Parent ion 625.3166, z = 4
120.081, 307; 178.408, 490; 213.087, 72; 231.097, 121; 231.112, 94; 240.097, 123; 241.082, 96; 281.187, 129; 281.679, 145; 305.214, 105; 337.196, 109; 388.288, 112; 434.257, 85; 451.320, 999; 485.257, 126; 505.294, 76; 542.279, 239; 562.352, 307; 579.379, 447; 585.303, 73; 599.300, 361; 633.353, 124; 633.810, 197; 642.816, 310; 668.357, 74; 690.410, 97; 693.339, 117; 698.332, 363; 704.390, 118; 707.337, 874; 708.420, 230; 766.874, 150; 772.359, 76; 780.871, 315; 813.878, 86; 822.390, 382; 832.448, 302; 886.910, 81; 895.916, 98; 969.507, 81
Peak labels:
451.320: y1 +K(+304.21)
579.379: y2 +Q
708.420: y3 +E
434.257: b1 +(+304.21)-E
505.294: b2 +A
633.353: b3 +Q
704.390: b4 +A
832.448: b5 +Q
969.507: b6 +H
485.257: b6(2+)
542.279: b7(2+) +N
599.300: b8(2+) +N
642.816: b9(2+) +S
707.337: b10(2+) +E
780.871: b11(2+) +F
895.916: b13(2+) +TE
562.352: y2-17
281.679: y2-17(2+)
690.410: y3-18
633.810: b9-18(2+)
698.332: b10-18(2+)
772.359: b11-17(2+)
822.390: b12-18(2+)
886.910: b13-18(2+)
213.087: int. TE-18
231.097: int. TE
120.081: immonium F
305.214: intact tag
Best hit: (+304.21)-EAQAQHNNSEFTEEQK(+304.21) (0.99)
Modified residues: a TMTpro tag on the N-terminus and a TMTpro tag on K16 | Monoisotopic mass: 2497.2330 Da | Matched intensity: 81% | Cleavages seen: 14 of 15 | Species: Homo sapiens | Neutral mass: 2497.237 Da | Residues the ladder does not order: T12-E13

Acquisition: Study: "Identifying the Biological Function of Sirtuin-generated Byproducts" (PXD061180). Sampled organism(s): Homo sapiens. Conditions of this sample: strain: HCT116; material: cell lysate; extract: soluble fraction after 48-58 °C heat gradient; multiplexed treatments: water control, O-acetyl-ADP-ribose, ADP-ribose, nicotinamide, NAD, AMP (1 mM each). The proteins underwent trypsin digestion. Instrument used: Orbitrap Fusion Lumos. Fragmentation used: HCD.